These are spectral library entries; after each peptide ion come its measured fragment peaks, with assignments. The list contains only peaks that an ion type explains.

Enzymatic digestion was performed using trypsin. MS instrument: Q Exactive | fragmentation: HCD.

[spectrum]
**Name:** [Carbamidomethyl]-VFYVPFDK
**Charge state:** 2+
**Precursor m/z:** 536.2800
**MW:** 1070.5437
m/z	norm. int.	ion
84.081	20	immonium K-NH3
120.081	14	immonium F
129.102	100	a1
130.086	3	y1-NH3
136.076	5	immonium Y
147.113	7	y1
157.097	4	b1
262.139	5	y2
276.171	20	a2
304.165	6	b2
360.154	5	int(PFD)
488.252	2	y4-H2O
506.261	35	y4
605.328	5	y5
768.393	11	y6
915.464	6	y7
Confidence in the match: good

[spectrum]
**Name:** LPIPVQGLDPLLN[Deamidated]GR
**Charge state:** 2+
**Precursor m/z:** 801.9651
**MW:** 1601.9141
m/z	norm. int.	ion
169.133	19	int(PV-CO)
175.119	8	y1
183.149	33	a2
197.128	13	int(PV)
211.144	83	b2
228.134	5	int(VQ)
232.140	60	y2
324.228	30	b3
325.187	24	int(PVQ)
347.167	26	y3
382.209	5	int(PVQG)
383.194	4	int(GLDP)
421.279	6	b4
520.344	5	b5
542.295	7	y10 2+
610.318	25	int(PVQGLD)
640.354	92	y12 2+
648.408	7	b6
670.388	100	y6
696.899	13	y13 2+
745.424	8	y14 2+
785.416	15	y7
898.500	4	y8
933.539	29	b9
955.521	33	y9
1066.556	11	y10-NH3
1083.579	21	y10
1182.641	9	y11
1279.700	100	y12
1371.788	5	b13
1392.787	10	y13
Confidence in the match: firm

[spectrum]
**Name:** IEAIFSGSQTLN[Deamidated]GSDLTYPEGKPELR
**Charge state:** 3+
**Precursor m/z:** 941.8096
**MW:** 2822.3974
m/z	norm. int.	ion
215.139	22	a2
243.134	59	b2
288.203	12	y2
314.171	100	b3
399.262	23	a4
427.255	17	b4
461.242	17	int(EAIF)
463.259	16	y8 2+
514.300	32	y4
699.416	13	y6
781.397	12	y14 2+
838.909	28	y15 2+
895.453	14	y16 2+
925.510	67	y8
945.975	15	y17 2+
1053.524	12	y19 2+
1082.033	30	y20 2+
1088.572	16	y9
1125.548	53	y21 2+
1189.624	13	y10
1190.074	9	y22-H2O 2+
1199.086	63	y22 2+
1255.630	10	y23 2+
1291.152	17	y24 2+
1302.706	10	y11
1561.787	17	y14
1676.817	20	y15
Confidence in the match: firm